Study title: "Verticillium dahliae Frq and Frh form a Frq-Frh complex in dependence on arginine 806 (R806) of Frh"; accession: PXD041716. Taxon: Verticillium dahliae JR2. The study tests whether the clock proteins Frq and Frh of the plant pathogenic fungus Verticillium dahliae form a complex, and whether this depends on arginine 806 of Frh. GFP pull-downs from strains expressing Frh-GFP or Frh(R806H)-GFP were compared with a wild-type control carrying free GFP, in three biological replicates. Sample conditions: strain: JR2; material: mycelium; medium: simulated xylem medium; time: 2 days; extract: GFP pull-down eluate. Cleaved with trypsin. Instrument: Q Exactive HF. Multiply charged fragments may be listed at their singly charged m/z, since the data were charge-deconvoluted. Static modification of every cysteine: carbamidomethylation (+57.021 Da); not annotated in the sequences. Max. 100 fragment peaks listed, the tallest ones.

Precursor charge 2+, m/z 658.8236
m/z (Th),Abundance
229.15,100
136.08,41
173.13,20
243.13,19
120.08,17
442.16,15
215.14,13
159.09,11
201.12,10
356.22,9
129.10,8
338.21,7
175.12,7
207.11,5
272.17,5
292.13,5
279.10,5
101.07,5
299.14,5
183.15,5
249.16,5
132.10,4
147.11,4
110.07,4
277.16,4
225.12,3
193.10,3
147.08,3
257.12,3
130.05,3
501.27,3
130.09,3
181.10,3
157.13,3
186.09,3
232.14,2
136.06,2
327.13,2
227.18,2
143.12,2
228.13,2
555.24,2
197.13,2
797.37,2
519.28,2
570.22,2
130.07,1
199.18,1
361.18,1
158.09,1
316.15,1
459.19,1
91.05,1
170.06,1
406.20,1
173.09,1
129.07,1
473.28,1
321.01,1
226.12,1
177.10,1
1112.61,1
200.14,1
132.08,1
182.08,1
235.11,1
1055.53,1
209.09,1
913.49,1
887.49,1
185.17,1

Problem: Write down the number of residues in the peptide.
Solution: A total of 10 residues.

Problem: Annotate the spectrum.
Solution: 101.07: imm Q, 132.10: y1, 136.08: imm Y, 199.18: int LL-CO, 215.14: a2, 225.12: b2-H2O, 227.18: int LL, 229.15: y2, 243.13: b2, 249.16: int LY-CO, 277.16: int LY, 279.10: int YD, 292.13: int YQ, 299.14: int YY-CO, 327.13: int YY, 338.21: b3-H2O, 356.22: b3, 442.16: int YYD, 501.27: b4-H2O, 519.28: b4, 555.24: int LYYD, 570.22: int YDYQ, 797.37: b6

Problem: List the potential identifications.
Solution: ELLYYDYQPL
Match probability: 0.99
Runners-up: n/a

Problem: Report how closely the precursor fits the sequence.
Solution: Expected m/z 658.8241; deviation -0.7 ppm.

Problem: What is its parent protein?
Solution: Formate dehydrogenase (BJF96_g1329, A0AA44WQ41), residues 191 to 200 (shared; other genes: 1).

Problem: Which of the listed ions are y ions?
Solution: y1 and y2.

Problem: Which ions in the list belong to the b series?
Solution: b2, b3, b4 and b6.